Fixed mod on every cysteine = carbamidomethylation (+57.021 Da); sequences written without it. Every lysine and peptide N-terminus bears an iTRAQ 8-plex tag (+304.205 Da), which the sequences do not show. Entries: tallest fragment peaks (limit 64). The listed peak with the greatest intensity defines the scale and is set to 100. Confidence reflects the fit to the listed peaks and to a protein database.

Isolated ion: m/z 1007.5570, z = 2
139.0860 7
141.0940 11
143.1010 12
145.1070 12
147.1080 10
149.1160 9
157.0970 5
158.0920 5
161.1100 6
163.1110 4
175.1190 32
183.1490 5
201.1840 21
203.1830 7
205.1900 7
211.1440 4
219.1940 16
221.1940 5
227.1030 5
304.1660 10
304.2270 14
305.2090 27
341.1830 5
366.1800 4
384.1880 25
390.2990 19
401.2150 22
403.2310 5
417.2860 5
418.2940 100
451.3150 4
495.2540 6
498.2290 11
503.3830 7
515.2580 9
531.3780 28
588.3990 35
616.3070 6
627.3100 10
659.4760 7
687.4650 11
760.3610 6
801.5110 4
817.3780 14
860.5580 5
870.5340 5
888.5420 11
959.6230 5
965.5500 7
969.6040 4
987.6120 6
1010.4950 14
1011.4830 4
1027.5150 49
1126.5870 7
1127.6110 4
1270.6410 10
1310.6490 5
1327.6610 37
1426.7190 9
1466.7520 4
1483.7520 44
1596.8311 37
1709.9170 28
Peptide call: LLGVGGSVPIGGSTNPER - near certain, 99%
Chemical formula: C80[13C]7H148N25[15N]O28
Error: -8.3 ppm
Matched intensity: 72%
Bonds covered: 15 of 17
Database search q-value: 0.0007
From protein: Myosin B (C6JVY4)
Organism: Phaeodactylum tricornutum
Neutral mass: 2013.099 Da
Assigned peaks: [(157.10, "internal-GV"), (158.09, "y1-17"), (175.12, "y1"), (183.15, "internal-PI-28"), (211.14, "internal-PI"), (227.10, "internal-PE"), (304.17, "y2"), (341.18, "internal-GSVP"), (384.19, "y3-17"), (390.30, "a1"), (401.22, "y3"), (418.29, "b1"), (498.23, "y4-17"), (503.38, "a2"), (515.26, "y4"), (531.38, "b2"), (588.40, "b3"), (616.31, "y5"), (627.31, "y13-17(2+)"), (659.48, "a4"), (687.47, "b4"), (760.36, "y7"), (801.51, "b6"), (817.38, "y8"), (870.53, "b7-18"), (888.54, "b7"), (959.62, "a8"), (969.60, "b8-18"), (987.61, "b8"), (1010.50, "y10-17"), (1027.52, "y10"), (1126.59, "y11"), (1270.64, "y13"), (1310.65, "y14-17"), (1327.66, "y14"), (1426.72, "y15"), (1483.75, "y16"), (1596.83, "y17")]

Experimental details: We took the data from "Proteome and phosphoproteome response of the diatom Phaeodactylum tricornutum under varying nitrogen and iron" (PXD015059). The origin of the sample is Phaeodactylum tricornutum. Sample conditions: material: cells. Protein cleavage by trypsin. The mass spectrometer used for acquisition was LTQ Orbitrap Velos.